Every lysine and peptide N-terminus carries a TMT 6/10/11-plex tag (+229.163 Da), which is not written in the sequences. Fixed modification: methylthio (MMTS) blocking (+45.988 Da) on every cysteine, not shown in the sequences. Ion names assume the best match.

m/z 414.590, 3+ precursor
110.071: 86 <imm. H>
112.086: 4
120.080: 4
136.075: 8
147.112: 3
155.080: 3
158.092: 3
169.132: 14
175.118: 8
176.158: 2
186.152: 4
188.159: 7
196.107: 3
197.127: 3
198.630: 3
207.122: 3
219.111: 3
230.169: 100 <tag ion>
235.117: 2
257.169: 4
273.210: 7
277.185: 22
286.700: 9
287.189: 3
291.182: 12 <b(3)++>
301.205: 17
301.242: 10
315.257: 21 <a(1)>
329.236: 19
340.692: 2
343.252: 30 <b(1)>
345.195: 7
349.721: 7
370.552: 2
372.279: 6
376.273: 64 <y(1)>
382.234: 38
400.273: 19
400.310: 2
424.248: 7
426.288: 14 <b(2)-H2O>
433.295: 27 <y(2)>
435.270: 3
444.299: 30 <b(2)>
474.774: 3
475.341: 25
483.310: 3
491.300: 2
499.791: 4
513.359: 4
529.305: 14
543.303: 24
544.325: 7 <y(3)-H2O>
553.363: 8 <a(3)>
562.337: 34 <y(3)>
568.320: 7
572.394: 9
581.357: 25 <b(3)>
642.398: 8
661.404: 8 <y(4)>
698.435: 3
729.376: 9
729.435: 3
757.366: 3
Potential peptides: {"ITHVEGK": 0.99}
Elemental formula: C50[13C]8H98N12[15N]2O15; Intensity explained: 55%; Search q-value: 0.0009; Residues whose order the peaks leave open: none

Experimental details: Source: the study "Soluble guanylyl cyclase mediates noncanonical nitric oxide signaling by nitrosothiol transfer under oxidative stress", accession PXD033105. The study's record names Mus musculus and Rattus norvegicus. Proteins digested with trypsin, TMT 10-plex labelled, pooled, high-pH RP fractionated; biotinylated (formerly S-nitrosated) peptides enriched by avidin affinity; nano-LC C18 on Orbitrap, data-dependent CID MS/MS. The enzyme used for digestion was trypsin. MS instrument: Q Exactive HF.